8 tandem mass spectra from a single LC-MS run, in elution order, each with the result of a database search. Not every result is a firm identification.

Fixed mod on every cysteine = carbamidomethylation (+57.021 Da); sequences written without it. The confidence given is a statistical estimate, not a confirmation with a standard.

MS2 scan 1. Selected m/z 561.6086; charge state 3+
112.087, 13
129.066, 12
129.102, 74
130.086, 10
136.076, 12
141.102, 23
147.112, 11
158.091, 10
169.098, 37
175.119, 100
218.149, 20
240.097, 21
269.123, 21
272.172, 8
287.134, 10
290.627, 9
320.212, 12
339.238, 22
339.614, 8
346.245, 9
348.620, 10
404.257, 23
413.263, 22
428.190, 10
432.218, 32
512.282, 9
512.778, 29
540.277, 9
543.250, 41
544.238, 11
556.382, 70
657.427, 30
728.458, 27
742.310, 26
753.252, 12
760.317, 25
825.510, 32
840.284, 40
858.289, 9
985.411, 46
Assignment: RSS(ph)DTSGSPATPLKAK [toss-up]; else RS(ph)SDTSGSPATPLKAK [long shot]; else RSSDT(ph)SGSPATPLKAK [long shot]; else RSSDTS(ph)GSPATPLKAK [long shot]
The peaks do not settle the modification site.
From protein: Amyloid beta A4 precursor protein-binding family B member 1-interacting protein (APBB1IP, Q7Z5R6)
Annotated peaks, assuming the first:
112.087, 13 immonium R-17
129.066, 12 none
129.102, 74 y1-18
130.086, 10 y1-17
136.076, 12 none
141.102, 23 none
147.112, 11 y1
158.091, 10 none
169.098, 37 none
175.119, 100 none
218.149, 20 y2
240.097, 21 none
269.123, 21 none
272.172, 8 none
287.134, 10 none
290.627, 9 none
320.212, 12 y6-18^2
339.238, 22 PLK internal
339.614, 8 none
346.245, 9 y3
348.620, 10 b6-18^2
404.257, 23 y8-18^2
413.263, 22 y8^2
428.190, 10 b4-98
432.218, 32 none
512.282, 9 none
512.778, 29 none
540.277, 9 none
543.250, 41 none
544.238, 11 none
556.382, 70 y5
657.427, 30 y6
728.458, 27 y7
742.310, 26 none
753.252, 12 b7-18
760.317, 25 b8-98
825.510, 32 y8
840.284, 40 b8-18
858.289, 9 b8
985.411, 46 none

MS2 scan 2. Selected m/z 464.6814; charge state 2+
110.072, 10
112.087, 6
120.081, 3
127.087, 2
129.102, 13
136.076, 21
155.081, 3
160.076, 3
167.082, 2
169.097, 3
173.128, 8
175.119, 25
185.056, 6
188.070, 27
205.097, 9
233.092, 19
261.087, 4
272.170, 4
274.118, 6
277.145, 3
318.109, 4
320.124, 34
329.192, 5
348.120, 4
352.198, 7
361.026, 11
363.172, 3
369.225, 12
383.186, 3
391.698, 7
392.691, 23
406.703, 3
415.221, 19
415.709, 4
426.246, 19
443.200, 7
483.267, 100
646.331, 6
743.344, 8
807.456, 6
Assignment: DS(ph)YGGPPR [near certain]
Chemical formula: C36H54N11O16P; Error: -0.6 ppm; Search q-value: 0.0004
Annotated peaks:
110.072, 10 none
112.087, 6 immonium R-17
120.081, 3 none
127.087, 2 GP-28 internal
129.102, 13 none
136.076, 21 immonium Y
155.081, 3 GP internal
160.076, 3 none
167.082, 2 none
169.097, 3 none
173.128, 8 none
175.119, 25 y1
185.056, 6 b2-98
188.070, 27 none
205.097, 9 none
233.092, 19 none
261.087, 4 none
272.170, 4 y2
274.118, 6 none
277.145, 3 none
318.109, 4 none
320.124, 34 none
329.192, 5 none
348.120, 4 b3-98
352.198, 7 y3-17
361.026, 11 none
363.172, 3 none
369.225, 12 y3
383.186, 3 none
391.698, 7 none
392.691, 23 none
406.703, 3 none
415.221, 19 none
415.709, 4 none
426.246, 19 y4
443.200, 7 none
483.267, 100 y5
646.331, 6 y6
743.344, 8 none
807.456, 6 none

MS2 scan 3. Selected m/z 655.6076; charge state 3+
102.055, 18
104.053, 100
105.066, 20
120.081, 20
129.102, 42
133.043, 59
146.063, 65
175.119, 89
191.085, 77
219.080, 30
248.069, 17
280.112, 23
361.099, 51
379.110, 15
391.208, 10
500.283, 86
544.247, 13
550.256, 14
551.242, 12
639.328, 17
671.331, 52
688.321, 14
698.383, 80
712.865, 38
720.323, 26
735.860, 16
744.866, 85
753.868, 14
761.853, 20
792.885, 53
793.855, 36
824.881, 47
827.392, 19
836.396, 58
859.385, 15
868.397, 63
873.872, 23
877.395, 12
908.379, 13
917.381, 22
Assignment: MSCFSRPSM(ox)S(ph)PTPLDR [likely]; else MSCFSRPS(ph)M(ox)SPTPLDR [long shot]
The peaks do not settle the modification site.
From protein: Serine/arginine repetitive matrix protein 2 (SRRM2, Q9UQ35)
Annotated peaks, assuming the first:
102.055, 18 none
104.053, 100 immonium M
105.066, 20 none
120.081, 20 immonium F
129.102, 42 none
133.043, 59 immonium C(cam)
146.063, 65 none
175.119, 89 y1
191.085, 77 a2
219.080, 30 b2
248.069, 17 SC internal
280.112, 23 none
361.099, 51 b3-18
379.110, 15 b3
391.208, 10 FSR internal
500.283, 86 y4
544.247, 13 none
550.256, 14 none
551.242, 12 CFSR internal
639.328, 17 none
671.331, 52 y12-98^2
688.321, 14 y12-64^2
698.383, 80 y6
712.865, 38 none
720.323, 26 y12^2
735.860, 16 none
744.866, 85 y13-98^2
753.868, 14 none
761.853, 20 y13-64^2
792.885, 53 none
793.855, 36 y13^2
824.881, 47 y14-98^2
827.392, 19 none
836.396, 58 none
859.385, 15 none
868.397, 63 y15-98^2
873.872, 23 y14^2
877.395, 12 none
908.379, 13 y15-18^2
917.381, 22 y15^2

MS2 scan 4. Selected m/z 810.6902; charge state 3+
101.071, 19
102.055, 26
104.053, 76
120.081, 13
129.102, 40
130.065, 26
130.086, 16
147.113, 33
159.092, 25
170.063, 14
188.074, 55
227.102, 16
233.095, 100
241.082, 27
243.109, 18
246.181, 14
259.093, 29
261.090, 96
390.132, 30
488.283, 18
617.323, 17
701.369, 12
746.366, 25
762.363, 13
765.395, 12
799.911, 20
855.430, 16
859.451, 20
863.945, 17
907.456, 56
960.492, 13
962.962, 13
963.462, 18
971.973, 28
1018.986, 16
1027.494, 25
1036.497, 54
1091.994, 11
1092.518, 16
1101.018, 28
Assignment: MEEESQS(ph)QGRDLTLEENQVK [very likely]
Chemical formula: C94H157N28O43PS; Error: +2.9 ppm; From protein: Structural maintenance of chromosomes protein 1A (SMC1A, Q14683)
Annotated peaks:
101.071, 19 immonium Q
102.055, 26 immonium E
104.053, 76 immonium M
120.081, 13 none
129.102, 40 y1-18
130.065, 26 none
130.086, 16 y1-17
147.113, 33 y1
159.092, 25 none
170.063, 14 none
188.074, 55 none
227.102, 16 none
233.095, 100 a2
241.082, 27 EE-18 internal
243.109, 18 NQ internal
246.181, 14 y2
259.093, 29 EE internal
261.090, 96 b2
390.132, 30 b3
488.283, 18 y4
617.323, 17 y5
701.369, 12 y12^2
746.366, 25 y6
762.363, 13 none
765.395, 12 y13^2
799.911, 20 y14-98^2
855.430, 16 none
859.451, 20 y7
863.945, 17 y15-98^2
907.456, 56 y16-98^2
960.492, 13 y8
962.962, 13 none
963.462, 18 none
971.973, 28 y17-98^2
1018.986, 16 none
1027.494, 25 none
1036.497, 54 y18-98^2
1091.994, 11 none
1092.518, 16 none
1101.018, 28 y19-98^2

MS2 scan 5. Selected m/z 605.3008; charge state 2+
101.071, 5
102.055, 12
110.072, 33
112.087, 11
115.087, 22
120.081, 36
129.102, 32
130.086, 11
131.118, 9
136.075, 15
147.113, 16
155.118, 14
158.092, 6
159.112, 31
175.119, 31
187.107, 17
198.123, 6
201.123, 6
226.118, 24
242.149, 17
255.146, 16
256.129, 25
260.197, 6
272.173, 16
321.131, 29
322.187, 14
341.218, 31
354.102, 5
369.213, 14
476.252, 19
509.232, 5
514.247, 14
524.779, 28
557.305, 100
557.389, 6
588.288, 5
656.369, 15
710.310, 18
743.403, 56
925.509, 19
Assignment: SVS(ph)ISVPSTPR [near certain]
Chemical formula: C48H85N14O20P; Error: +5.6 ppm; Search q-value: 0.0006; From protein: RBPJ-interacting and tubulin-associated protein 1 (RITA1, Q96K30)
Annotated peaks:
101.071, 5 none
102.055, 12 none
110.072, 33 none
112.087, 11 immonium R-17
115.087, 22 none
120.081, 36 none
129.102, 32 none
130.086, 11 none
131.118, 9 none
136.075, 15 none
147.113, 16 none
155.118, 14 none
158.092, 6 y1-17
159.112, 31 a2
175.119, 31 y1
187.107, 17 b2
198.123, 6 none
201.123, 6 IS internal
226.118, 24 none
242.149, 17 none
255.146, 16 y2-17
256.129, 25 b3-98
260.197, 6 none
272.173, 16 y2
321.131, 29 none
322.187, 14 none
341.218, 31 none
354.102, 5 b3
369.213, 14 b4-98
476.252, 19 none
509.232, 5 none
514.247, 14 none
524.779, 28 none
557.305, 100 y5
557.389, 6 none
588.288, 5 none
656.369, 15 y6
710.310, 18 none
743.403, 56 y7
925.509, 19 y9-98

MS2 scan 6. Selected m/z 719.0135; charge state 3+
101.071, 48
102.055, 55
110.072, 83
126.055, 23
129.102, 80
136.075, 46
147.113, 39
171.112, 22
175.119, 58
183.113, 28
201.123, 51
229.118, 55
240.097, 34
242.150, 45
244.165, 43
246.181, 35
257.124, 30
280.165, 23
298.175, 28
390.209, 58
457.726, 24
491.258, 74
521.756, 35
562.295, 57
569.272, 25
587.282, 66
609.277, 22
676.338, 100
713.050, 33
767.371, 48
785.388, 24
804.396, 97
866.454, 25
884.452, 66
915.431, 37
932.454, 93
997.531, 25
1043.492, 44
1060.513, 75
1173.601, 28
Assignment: LSPGS(ph)YPTVIQQQNATSQR [likely]; else LS(ph)PGSYPTVIQQQNATSQR [long shot]; else LSPGSYPT(ph)VIQQQNATSQR [long shot]
The peaks do not settle the modification site.
From protein: Nuclear factor of activated T-cells, cytoplasmic 2 (NFATC2, Q13469)
Annotated peaks, assuming the first:
101.071, 48 immonium Q
102.055, 55 none
110.072, 83 none
126.055, 23 none
129.102, 80 none
136.075, 46 immonium Y
147.113, 39 none
171.112, 22 none
175.119, 58 y1
183.113, 28 b2-18
201.123, 51 b2
229.118, 55 none
240.097, 34 none
242.150, 45 IQ internal
244.165, 43 none
246.181, 35 none
257.124, 30 QQ internal
280.165, 23 b3-18
298.175, 28 b3
390.209, 58 y3
457.726, 24 y8-18^2
491.258, 74 y4
521.756, 35 y9-18^2
562.295, 57 y5
569.272, 25 none
587.282, 66 b6-98
609.277, 22 none
676.338, 100 y6
713.050, 33 none
767.371, 48 none
785.388, 24 b8-98
804.396, 97 y7
866.454, 25 none
884.452, 66 b9-98
915.431, 37 y8-17
932.454, 93 y8
997.531, 25 b10-98
1043.492, 44 y9-17
1060.513, 75 y9
1173.601, 28 y10

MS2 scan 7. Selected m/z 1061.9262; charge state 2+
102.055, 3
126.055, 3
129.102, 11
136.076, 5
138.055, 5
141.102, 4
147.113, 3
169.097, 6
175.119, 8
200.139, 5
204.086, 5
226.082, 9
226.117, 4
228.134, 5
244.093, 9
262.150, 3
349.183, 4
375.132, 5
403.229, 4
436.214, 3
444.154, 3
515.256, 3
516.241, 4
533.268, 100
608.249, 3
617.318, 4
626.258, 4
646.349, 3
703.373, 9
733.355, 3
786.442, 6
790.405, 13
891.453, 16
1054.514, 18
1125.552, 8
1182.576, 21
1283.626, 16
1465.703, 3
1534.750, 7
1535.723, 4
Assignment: SSS(ph)MSS(ph)LTGAYTSGIPSSSR [long shot]; else SS(ph)SMSS(ph)LTGAYTSGIPSSSR [long shot]; else SSS(ph)MS(ph)SLTGAYTSGIPSSSR [long shot]; else SS(ph)SMS(ph)SLTGAYTSGIPSSSR [long shot]
The peaks do not settle the modification site.
Annotated peaks, assuming the first:
102.055, 3 none
126.055, 3 none
129.102, 11 none
136.076, 5 immonium Y
138.055, 5 none
141.102, 4 none
147.113, 3 none
169.097, 6 none
175.119, 8 y1
200.139, 5 none
204.086, 5 none
226.082, 9 none
226.117, 4 none
228.134, 5 none
244.093, 9 b3-98
262.150, 3 y2
349.183, 4 y3
375.132, 5 b4-98
403.229, 4 none
436.214, 3 y4
444.154, 3 none
515.256, 3 y5-18
516.241, 4 y5-17
533.268, 100 y5
608.249, 3 none
617.318, 4 none
626.258, 4 none
646.349, 3 y6
703.373, 9 y7
733.355, 3 none
786.442, 6 none
790.405, 13 y8
891.453, 16 y9
1054.514, 18 y10
1125.552, 8 y11
1182.576, 21 y12
1283.626, 16 y13
1465.703, 3 none
1534.750, 7 none
1535.723, 4 none

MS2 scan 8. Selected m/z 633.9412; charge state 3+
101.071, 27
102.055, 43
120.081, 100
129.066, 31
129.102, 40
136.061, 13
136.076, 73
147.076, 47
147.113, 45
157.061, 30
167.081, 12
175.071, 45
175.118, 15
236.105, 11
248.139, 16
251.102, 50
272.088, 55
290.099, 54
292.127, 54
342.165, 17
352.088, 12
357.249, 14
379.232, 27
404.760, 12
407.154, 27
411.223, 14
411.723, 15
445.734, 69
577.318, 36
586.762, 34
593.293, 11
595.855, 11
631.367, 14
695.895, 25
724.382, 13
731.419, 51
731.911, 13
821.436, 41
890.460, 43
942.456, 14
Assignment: SSDYQFPSS(ph)PFTDTLK [very likely]
Chemical formula: C82H119N18O32P; Error: +2.2 ppm; From protein: Protein TASOR (TASOR, Q9UK61)
Annotated peaks:
101.071, 27 immonium Q
102.055, 43 none
120.081, 100 immonium F
129.066, 31 none
129.102, 40 y1-18
136.061, 13 none
136.076, 73 immonium Y
147.076, 47 a2
147.113, 45 y1
157.061, 30 b2-18
167.081, 12 none
175.071, 45 b2
175.118, 15 none
236.105, 11 none
248.139, 16 none
251.102, 50 none
272.088, 55 b3-18
290.099, 54 b3
292.127, 54 YQ internal
342.165, 17 none
352.088, 12 PSS(ph) internal
357.249, 14 none
379.232, 27 none
404.760, 12 none
407.154, 27 DYQ internal
411.223, 14 y7^2
411.723, 15 y7^2+i
445.734, 69 y8-98^2
577.318, 36 y5
586.762, 34 y10^2
593.293, 11 none
595.855, 11 none
631.367, 14 none
695.895, 25 none
724.382, 13 y6
731.419, 51 none
731.911, 13 none
821.436, 41 y7
890.460, 43 y8-98
942.456, 14 none

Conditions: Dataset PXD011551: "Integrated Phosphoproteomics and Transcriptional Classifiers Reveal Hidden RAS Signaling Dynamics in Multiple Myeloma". The sample was obtained from Homo sapiens. Conditions of this sample: health: multiple myeloma; strain: AMO-1; extract: phosphopeptide enrichment (Fe3+-IMAC). Cleavage enzyme: trypsin. Precursors were fragmented using HCD; instrument: Q Exactive Plus.